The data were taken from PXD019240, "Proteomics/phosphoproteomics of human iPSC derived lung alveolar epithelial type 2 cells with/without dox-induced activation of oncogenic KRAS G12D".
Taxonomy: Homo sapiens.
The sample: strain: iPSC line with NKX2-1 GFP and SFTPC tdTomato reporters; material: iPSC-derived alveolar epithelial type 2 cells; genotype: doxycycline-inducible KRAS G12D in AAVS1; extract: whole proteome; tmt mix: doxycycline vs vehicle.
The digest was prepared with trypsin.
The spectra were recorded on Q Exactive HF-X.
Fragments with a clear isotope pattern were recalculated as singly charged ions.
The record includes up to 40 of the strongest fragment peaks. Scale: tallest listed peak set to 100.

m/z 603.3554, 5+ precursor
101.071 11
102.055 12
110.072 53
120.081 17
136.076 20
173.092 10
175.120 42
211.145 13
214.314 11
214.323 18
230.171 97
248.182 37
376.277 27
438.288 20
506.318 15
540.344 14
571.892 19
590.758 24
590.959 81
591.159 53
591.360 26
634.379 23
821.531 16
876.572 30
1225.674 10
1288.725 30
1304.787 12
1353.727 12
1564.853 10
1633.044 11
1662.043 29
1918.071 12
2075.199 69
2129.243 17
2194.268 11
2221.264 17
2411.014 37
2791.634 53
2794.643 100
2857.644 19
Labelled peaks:
230.171  tag ion
175.120  y1
1288.725  y10-64
136.076  Y immonium
120.081  F immonium
2221.264  b15
821.531  b3
101.071  Q immonium
Interpretation: (tmt)-AK(tmt)YPSLGQK(tmt)PGGSDFLM(ox)K(tmt)R - 0.60
Observed mass: 3011.741 Da